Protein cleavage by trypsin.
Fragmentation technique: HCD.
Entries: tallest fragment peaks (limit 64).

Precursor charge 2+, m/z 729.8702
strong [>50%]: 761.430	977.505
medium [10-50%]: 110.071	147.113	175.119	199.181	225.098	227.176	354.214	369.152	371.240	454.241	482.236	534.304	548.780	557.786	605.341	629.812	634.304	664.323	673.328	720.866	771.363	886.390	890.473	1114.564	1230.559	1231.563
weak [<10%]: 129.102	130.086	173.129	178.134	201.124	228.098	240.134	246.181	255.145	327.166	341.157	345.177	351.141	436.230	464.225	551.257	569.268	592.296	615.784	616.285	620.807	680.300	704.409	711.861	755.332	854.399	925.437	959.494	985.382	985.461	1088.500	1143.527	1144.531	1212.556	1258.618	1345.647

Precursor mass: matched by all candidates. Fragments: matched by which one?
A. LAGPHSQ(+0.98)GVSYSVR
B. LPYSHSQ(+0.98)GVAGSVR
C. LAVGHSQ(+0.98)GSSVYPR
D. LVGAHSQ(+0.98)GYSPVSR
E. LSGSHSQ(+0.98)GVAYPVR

Option E: LSGSHSQ(+0.98)GVAYPVR.

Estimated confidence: very high
Fragment matches: 110.07 is immonium H, 173.13 is a2+, 175.12 is y1+, 201.12 is b2+, 225.10 is internal SH, 240.13 is b3-H2O+, 327.17 is b4-H2O+, 345.18 is b4+, 354.21 is y3-NH3+, 369.15 is internal SGSH, 371.24 is y3+, 454.24 is a5+, 464.23 is b5-H2O+, 482.24 is b5+, 534.30 is y4+, 548.78 is y10-H2O++, 551.26 is b6-H2O+, 557.79 is y10++, 569.27 is b6+, 592.30 is y11-H2O++, 605.34 is y5+, 620.81 is y12-H2O++, 629.81 is y12++, 634.30 is b13-NH3++, 664.32 is y13-H2O++, 673.33 is y13++, 680.30 is b7-H2O+, 704.41 is y6+, 720.87 is precursor-H2O++, 755.33 is b8+, 761.43 is y7+, 854.40 is b9+, 890.47 is y8+, 925.44 is b10+, 959.49 is y9-H2O+, 977.51 is y9+, 1088.50 is b11+, 1114.56 is y10+, 1258.62 is y12+, 1345.65 is y13+